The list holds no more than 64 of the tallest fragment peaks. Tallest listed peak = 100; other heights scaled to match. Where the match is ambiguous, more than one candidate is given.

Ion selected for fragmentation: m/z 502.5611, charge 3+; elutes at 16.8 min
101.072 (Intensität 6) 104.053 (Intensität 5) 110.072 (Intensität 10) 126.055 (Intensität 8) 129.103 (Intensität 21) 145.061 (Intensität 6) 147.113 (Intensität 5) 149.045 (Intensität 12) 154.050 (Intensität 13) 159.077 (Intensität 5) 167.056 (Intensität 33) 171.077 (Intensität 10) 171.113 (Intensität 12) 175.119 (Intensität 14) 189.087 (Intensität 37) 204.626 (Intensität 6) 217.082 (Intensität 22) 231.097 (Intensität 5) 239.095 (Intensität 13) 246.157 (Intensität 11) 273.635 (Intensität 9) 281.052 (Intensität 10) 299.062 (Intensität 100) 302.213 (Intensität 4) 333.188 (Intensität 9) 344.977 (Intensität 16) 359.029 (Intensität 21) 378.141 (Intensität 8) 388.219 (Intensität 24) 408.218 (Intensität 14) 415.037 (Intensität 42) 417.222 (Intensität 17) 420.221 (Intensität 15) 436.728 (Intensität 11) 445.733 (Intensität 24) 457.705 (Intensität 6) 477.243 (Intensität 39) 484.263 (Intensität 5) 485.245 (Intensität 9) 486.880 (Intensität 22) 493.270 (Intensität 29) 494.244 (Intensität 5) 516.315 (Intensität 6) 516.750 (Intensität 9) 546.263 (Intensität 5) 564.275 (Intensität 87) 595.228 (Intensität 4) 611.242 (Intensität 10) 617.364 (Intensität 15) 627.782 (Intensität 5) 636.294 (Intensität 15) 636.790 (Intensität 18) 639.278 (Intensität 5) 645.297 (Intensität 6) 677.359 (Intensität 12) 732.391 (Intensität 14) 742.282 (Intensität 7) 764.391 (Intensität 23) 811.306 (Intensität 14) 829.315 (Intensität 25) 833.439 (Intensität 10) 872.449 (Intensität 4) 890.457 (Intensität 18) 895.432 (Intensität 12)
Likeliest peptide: SEQEHMSISGSSAR
P(correct): 0.99
Next best: none in contention
Mods: none; Elemental formula: C58H96N20O25S; Calculated monoisotopic mass: 1504.6576 Da; Error: +2.6 ppm; Bond coverage: 11 of 13; Protein match: Poly(U)-binding-splicing factor PUF60 (PUF60, Q9UHX1); Position in protein: 435-448; Measured neutral mass: 1504.661 Da; Peptide ends: one end was not made by the enzyme
Fragment annotation: immonium Q = 101.072; immonium M = 104.053; immonium H = 110.072; internal-SG = 145.061; internal-SA = 159.077; y1+ = 175.119; a2+ = 189.087; b2+ = 217.082; y2+ = 246.157; y6-H2O++ = 273.635; y3+ = 333.188; y4+ = 420.221; y5+ = 477.243; y10++ = 516.750; y6-H2O+ = 546.263; y6+ = 564.275; b5+ = 611.242; y12-H2O++ = 636.294; y12-NH3++ = 636.790; y12++ = 645.297; y7+ = 677.359; b6+ = 742.282; y8+ = 764.391; b7-H2O+ = 811.306; b7+ = 829.315; y9+ = 895.432

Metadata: Taxon: Homo sapiens. Conditions of this sample: strain: NB4; material: cells; extract: neutravidin pulldown of biotinylated proteins; method: BioID, label-free DDA, Q Exactive HF-X. Proteolytic enzyme: trypsin. MS2 fragmentation method: HCD.